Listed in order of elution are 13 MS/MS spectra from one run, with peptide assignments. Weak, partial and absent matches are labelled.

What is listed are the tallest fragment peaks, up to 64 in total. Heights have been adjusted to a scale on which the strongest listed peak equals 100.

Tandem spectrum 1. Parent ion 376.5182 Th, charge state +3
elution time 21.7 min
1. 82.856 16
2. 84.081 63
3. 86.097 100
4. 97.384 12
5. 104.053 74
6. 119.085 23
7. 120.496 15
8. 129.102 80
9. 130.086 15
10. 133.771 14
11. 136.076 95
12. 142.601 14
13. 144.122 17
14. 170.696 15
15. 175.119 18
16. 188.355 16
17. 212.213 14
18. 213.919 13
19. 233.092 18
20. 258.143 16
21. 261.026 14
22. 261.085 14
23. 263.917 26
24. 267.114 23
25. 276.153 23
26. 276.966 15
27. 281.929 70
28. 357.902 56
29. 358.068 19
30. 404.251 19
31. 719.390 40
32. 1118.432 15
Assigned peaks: K-NH3 immonium (84.08) | L/I immonium (86.10) | M immonium (104.05) | y1-H2O (129.10) | y1-NH3 (130.09) | Y immonium (136.08) | y2-H2O (258.14) | a2 (267.11) | y2 (276.15) | y3 (404.25) | y6 (719.39)
What it could be:
#1 MYNSDIKEK (confidence 90%)
Modified residues: none
Bonds covered: 3 of 8
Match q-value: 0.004
Source protein: Integrase phage SPbeta (BATR1942_07680, A0ABN3Z8P0)
Stretches of unproven order: M1-N3, S4-I6, E8-K9

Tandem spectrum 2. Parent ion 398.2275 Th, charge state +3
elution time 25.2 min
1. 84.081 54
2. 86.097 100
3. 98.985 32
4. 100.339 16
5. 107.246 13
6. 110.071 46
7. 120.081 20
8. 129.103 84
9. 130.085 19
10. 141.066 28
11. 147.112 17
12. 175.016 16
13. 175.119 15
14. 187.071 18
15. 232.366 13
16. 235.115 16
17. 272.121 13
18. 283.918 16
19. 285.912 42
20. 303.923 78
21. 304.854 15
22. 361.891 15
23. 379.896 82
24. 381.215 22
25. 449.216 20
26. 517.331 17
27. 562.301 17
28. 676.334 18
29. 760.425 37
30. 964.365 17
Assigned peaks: K-NH3 immonium (84.08) | L/I immonium (86.10) | y1-H2O (129.10) | y1-NH3 (130.09) | y1 (147.11) | b3 (449.22) | y4 (517.33) | b4 (562.30) | b5 (676.33)
What it could be:
#1 YRELNLKEK (confidence 80%)

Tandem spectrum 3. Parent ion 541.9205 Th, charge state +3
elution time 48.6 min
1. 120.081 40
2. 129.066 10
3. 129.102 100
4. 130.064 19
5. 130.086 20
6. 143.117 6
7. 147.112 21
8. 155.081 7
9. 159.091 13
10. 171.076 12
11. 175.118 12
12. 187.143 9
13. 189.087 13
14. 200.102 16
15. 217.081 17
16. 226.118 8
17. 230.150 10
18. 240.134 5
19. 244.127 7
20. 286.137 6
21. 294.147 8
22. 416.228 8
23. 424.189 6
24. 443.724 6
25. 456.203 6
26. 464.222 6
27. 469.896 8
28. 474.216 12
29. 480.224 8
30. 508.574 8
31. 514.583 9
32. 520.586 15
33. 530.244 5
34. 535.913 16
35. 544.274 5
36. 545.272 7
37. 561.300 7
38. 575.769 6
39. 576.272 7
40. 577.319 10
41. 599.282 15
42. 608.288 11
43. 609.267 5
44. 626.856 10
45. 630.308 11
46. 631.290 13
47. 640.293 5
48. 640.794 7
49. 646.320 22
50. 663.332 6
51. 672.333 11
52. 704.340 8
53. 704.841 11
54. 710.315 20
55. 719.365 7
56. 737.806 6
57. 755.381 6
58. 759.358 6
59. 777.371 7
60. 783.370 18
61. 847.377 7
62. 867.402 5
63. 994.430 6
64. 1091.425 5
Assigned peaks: F immonium (120.08) | y1-H2O (129.10) | y1-NH3 (130.09) | y1 (147.11) | W immonium (159.09) | a2 (189.09) | b2 (217.08) | y2-CH4SO (230.15) | internal EGV (286.14) | y2 (294.15) | y3-CH4SO (416.23) | y6^2 (424.19) | b4-H2O (456.20) | y11^3 (469.90) | b4 (474.22) | y3 (480.22) | precursor-CH4SO^3 (520.59) | precursor-H2O^3 (535.91) | y4-CH4SO (545.27) | y9^2 (575.77) | y9^2 M+1 (576.27) | y10-CH4SO^2 (608.29) | y4 (609.27) | b6 (630.31) | y10-H2O^2 (631.29) | y10^2 (640.29) | y10^2 M+1 (640.79) | y5-CH4SO (646.32) | y11-CH4SO^2 (672.33) | y11^2 (704.34) | y11^2 M+1 (704.84) | y5 (710.32) | b7-H2O (759.36) | b7 (777.37) | y6-CH4SO (783.37) | y6 (847.38) | y7 (994.43)
What it could be:
#1 TDKEGVFHTEWM[+15.9949]K (confidence 99%)
Modified residues: oxidation on M12
Bonds covered: 10 of 12
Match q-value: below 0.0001
Source protein: 6-phosphogluconate dehydrogenase, decarboxylating (BATR1942_10240, A0ABN3ZBJ5)
Stretches of unproven order: T1-D2, G5-V6

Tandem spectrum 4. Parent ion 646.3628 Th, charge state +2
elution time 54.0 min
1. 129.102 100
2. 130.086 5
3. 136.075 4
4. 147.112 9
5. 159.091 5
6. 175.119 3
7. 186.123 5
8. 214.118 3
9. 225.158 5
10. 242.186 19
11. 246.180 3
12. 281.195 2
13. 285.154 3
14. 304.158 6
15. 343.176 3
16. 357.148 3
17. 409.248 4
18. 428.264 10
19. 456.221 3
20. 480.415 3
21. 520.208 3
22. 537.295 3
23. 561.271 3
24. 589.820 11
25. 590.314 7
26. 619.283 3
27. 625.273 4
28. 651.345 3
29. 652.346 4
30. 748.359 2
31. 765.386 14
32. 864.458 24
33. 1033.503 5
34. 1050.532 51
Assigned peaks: y1-H2O (129.10) | y1-NH3 (130.09) | Y immonium (136.08) | y1 (147.11) | W immonium (159.09) | internal VN-CO (186.12) | internal VN (214.12) | b2-NH3 (225.16) | b2 (242.19) | y2 (246.18) | internal NNQ (357.15) | y3 (409.25) | b3 (428.26) | internal VNNQ (456.22) | y4 (537.30) | y9^2 (589.82) | y5 (651.35) | y6-NH3 (748.36) | y6 (765.39) | y7 (864.46) | y8-NH3 (1033.50) | y8 (1050.53)
What it could be:
#1 LKWVNNQYVK (confidence 99%)
Modified residues: none
Bonds covered: 9 of 9
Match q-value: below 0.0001
Source protein: Glutamate--tRNA ligase (gltX, A0ABN3ZL38)
Stretches of unproven order: none

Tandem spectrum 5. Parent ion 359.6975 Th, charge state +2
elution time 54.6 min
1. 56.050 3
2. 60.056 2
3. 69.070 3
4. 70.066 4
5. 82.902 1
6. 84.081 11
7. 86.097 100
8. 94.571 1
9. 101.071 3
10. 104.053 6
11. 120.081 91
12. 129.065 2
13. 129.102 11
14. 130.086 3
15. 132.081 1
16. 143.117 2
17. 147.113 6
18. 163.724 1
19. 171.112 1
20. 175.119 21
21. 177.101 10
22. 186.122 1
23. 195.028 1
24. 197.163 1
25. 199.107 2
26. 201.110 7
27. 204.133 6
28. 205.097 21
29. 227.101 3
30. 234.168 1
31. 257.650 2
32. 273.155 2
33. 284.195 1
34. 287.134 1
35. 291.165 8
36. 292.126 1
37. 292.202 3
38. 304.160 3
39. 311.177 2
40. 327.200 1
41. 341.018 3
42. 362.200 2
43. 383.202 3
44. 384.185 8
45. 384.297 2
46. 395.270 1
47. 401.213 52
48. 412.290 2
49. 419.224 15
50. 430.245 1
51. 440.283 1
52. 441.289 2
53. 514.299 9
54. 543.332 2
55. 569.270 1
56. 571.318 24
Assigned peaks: none
What it could be: unidentified
A peptide near this m/z would explain some peaks: MKIGIIGASGK, charge 3, m/z 358.88; its peaks: y1 (147.11) | y2 (204.13) | y3 (291.17) | y4 (362.20) | y5 (419.22) | b4 (430.25) | b5 (543.33)

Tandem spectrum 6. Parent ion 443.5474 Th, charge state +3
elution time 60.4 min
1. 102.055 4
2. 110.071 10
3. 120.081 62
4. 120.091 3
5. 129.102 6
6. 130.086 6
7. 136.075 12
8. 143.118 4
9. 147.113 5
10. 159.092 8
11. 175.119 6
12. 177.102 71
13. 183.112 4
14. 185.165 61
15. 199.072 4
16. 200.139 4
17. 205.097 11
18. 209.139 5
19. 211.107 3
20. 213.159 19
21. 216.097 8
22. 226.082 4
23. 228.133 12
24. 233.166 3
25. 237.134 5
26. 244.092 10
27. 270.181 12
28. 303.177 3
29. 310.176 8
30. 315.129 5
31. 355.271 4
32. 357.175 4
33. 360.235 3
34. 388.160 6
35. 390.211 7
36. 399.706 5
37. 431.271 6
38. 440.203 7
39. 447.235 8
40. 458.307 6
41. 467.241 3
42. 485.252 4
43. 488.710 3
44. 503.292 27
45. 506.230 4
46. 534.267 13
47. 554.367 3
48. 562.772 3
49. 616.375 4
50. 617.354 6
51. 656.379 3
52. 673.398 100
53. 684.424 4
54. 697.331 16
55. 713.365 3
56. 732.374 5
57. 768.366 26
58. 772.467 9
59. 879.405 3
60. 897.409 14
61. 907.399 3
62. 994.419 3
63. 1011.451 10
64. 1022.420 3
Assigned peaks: E immonium (102.06) | H immonium (110.07) | F immonium (120.08) | y1-H2O (129.10) | y1-NH3 (130.09) | Y immonium (136.08) | y1 (147.11) | a2 (177.10) | internal IN-CO (200.14) | b2 (205.10) | internal NE-CO (216.10) | internal NE-H2O (226.08) | internal IN (228.13) | internal NE (244.09) | y2 (310.18) | internal NEA (315.13) | internal INE (357.18) | internal YSH (388.16) | y7-H2O^2 (440.20) | y3 (447.24) | y8^2 (506.23) | y4 (534.27) | y9^2 (562.77) | y5 (697.33) | y6 (768.37) | y7-H2O (879.41) | y7 (897.41) | y8-NH3 (994.42) | y8 (1011.45)
What it could be:
#1 GFINEAYSHYK (confidence 99%)
Modified residues: none
Bonds covered: 9 of 10
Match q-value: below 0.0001
Source protein: Catalase (BATR1942_17545, A0ABM5M350)
Stretches of unproven order: G1-F2
Looks chimeric with: LVGIITNR, charge 2, m/z 443.28; its peaks: y1 (175.12) | b2 (213.16) | b3 (270.18) | y3 (390.21) | y4 (503.29) | y5 (616.38) | y6 (673.40) | y7 (772.47)

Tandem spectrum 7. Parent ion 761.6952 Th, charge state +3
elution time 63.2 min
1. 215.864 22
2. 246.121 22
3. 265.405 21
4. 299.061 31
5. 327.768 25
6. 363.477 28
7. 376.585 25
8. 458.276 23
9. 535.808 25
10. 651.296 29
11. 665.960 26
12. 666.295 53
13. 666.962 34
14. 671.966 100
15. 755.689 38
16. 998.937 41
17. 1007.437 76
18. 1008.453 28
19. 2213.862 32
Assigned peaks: none
What it could be: no peptide assigned

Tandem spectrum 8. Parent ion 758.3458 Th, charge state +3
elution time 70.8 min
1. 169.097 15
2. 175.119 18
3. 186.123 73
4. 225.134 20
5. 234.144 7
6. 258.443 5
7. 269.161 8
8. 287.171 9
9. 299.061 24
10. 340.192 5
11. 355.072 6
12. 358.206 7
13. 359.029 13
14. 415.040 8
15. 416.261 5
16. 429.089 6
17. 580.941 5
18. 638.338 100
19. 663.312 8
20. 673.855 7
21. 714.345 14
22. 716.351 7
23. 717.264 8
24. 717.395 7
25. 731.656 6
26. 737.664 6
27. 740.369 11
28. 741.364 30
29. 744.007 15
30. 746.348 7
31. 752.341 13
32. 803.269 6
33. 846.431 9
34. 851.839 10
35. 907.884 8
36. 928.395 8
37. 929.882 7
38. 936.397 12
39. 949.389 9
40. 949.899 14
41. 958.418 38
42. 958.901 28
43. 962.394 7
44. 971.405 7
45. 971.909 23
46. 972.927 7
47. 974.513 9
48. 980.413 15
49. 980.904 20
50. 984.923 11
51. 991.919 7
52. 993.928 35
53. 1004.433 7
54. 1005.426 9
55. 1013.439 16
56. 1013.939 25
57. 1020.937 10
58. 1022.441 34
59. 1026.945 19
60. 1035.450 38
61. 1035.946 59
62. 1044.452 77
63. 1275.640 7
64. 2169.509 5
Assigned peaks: none
What it could be: no confident match

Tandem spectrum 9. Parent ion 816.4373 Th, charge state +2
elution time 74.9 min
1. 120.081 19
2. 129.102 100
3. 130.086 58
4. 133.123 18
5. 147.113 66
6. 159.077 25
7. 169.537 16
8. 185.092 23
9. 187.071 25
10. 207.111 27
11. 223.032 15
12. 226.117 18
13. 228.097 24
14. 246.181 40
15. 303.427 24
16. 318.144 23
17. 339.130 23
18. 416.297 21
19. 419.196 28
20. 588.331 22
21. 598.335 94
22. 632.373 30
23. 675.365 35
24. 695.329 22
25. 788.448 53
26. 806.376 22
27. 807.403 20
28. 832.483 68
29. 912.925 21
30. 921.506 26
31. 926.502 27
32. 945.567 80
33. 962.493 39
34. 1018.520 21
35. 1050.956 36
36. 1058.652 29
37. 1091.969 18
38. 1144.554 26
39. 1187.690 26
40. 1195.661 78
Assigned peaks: none
What it could be: no peptide assigned

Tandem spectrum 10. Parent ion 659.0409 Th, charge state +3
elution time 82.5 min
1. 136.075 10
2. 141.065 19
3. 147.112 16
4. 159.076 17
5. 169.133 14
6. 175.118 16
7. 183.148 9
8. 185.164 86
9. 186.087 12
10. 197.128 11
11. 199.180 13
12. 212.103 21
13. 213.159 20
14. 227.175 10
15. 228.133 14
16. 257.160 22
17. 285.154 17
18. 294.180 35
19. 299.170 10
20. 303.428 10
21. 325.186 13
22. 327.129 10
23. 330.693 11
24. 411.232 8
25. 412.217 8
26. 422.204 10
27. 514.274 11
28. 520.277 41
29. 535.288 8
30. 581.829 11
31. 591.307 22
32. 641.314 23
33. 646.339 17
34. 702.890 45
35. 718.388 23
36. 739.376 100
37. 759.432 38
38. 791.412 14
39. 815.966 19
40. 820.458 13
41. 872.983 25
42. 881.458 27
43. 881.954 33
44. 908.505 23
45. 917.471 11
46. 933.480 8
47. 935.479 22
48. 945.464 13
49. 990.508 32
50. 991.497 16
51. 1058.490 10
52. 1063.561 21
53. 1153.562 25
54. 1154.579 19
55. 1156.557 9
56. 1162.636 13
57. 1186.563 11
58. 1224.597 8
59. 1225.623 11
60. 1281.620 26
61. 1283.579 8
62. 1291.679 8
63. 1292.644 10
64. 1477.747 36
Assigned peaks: none
What it could be: unknown

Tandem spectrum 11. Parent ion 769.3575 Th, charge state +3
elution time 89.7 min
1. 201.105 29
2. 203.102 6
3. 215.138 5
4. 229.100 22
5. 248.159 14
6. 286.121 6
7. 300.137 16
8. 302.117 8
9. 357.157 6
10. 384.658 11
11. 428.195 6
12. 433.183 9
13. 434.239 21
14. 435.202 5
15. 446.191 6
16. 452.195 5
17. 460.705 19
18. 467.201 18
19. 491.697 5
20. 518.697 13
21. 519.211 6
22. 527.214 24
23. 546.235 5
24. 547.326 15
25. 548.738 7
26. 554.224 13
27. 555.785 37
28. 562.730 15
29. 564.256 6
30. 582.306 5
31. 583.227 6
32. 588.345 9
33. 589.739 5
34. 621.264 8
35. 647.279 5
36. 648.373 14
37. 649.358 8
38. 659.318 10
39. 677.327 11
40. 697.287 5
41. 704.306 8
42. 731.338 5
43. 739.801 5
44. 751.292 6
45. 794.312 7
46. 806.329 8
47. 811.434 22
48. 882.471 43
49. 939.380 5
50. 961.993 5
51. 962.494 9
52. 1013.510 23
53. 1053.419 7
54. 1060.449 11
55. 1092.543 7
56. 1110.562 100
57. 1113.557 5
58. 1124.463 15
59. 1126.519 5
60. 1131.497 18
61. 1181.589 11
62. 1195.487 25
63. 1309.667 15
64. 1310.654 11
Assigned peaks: none
What it could be: not identified
A peptide near this m/z would explain some peaks: ANSGHPGMPM[+15.9949]GAAPMAYTLWTK, charge 3, m/z 769.02; its peaks: y2 (248.16) | y3 (434.24) | b5 (467.20) | y4 (547.33) | b6 (564.26) | y5 (648.37) | y6 (811.43) | y7 (882.47) | y8 (1013.51) | b11 (1053.42) | y9 (1110.56) | b12 (1124.46) | y12 (1309.67)

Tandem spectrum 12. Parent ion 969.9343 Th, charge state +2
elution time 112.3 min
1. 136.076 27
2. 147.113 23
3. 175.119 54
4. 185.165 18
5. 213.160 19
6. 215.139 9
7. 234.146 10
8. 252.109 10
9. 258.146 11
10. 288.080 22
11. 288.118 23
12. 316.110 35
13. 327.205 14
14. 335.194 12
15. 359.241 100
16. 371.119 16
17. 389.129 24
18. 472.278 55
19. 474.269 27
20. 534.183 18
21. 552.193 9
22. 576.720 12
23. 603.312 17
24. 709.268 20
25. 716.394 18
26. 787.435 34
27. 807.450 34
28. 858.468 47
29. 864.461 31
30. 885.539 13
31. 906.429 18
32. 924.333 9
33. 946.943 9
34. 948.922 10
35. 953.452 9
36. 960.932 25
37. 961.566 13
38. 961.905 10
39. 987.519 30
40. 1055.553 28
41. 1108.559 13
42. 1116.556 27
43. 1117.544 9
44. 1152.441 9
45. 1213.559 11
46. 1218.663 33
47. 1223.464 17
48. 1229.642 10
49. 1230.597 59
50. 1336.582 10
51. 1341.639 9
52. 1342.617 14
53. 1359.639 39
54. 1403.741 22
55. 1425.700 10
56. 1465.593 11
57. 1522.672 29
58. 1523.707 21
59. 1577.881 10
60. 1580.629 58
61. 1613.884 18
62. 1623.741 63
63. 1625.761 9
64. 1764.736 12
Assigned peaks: none
What it could be: unassigned

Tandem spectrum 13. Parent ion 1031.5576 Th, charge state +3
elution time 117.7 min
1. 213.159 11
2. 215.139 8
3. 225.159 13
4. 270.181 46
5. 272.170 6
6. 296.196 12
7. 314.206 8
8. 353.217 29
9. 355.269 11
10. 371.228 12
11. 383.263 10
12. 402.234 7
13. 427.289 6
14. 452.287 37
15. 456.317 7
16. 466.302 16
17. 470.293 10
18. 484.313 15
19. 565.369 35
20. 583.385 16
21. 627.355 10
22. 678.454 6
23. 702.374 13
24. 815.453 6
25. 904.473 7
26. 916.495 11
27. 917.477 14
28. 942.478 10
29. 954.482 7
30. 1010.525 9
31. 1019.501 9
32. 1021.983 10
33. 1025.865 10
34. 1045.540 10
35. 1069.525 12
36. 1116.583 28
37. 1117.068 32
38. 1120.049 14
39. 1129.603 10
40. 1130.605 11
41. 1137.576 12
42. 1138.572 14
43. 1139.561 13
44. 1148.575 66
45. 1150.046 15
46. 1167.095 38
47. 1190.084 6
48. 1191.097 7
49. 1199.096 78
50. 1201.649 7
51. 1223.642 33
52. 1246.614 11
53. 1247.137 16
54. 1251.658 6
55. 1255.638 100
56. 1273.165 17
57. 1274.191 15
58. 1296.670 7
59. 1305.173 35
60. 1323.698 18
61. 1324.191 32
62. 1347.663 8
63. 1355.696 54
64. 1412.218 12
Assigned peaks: internal VL (213.16) | internal LT (215.14) | b3 (270.18) | y2 (272.17) | internal VLT-H2O (296.20) | internal VLT (314.21) | a4 (355.27) | internal GVLT (371.23) | b4 (383.26) | internal LTVL (427.29) | a5 (456.32) | b5-H2O (466.30) | b5 (484.31) | b6-H2O (565.37) | b6 (583.39) | y6 (627.36) | b7-H2O (678.45) | y17^2 (954.48) | y9 (1010.53) | precursor-NH3^3 (1025.87) | y19^2 (1069.53) | y20^2 (1120.05) | y21-H2O^2 (1139.56) | y21^2 (1148.58) | y22-CH4SO^2 (1167.10) | y22-H2O^2 (1190.08) | y22^2 (1199.10) | y23-CH4SO^2 (1223.64) | y23-H2O^2 (1246.61) | y23-NH3^2 (1247.14) | y23^2 (1255.64) | y24-CH4SO^2 (1273.17) | y24-NH3^2 (1296.67) | y24^2 (1305.17) | y25-CH4SO^2 (1323.70) | y25-CH4SO^2 M+1 (1324.19) | y25^2 (1355.70) | y26^2 (1412.22)
What it could be:
#1 IGVLTVLTGTTEEEIARDIAM[+15.9949]HVAAVNPR (confidence 90%)
Modified residues: oxidation on M21
Bonds covered: 12 of 28
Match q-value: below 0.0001
Source protein: Elongation factor Ts (tsf, A0ABM5LWE4)
Stretches of unproven order: I1-V3, T11-E12, E13-A20, M21-V23, A24-N27, P28-R29

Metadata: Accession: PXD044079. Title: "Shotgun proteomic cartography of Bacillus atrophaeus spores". Sample source (organism): Bacillus atrophaeus ATCC 9372. The sample was digested using trypsin. These spectra were measured on Q Exactive HF.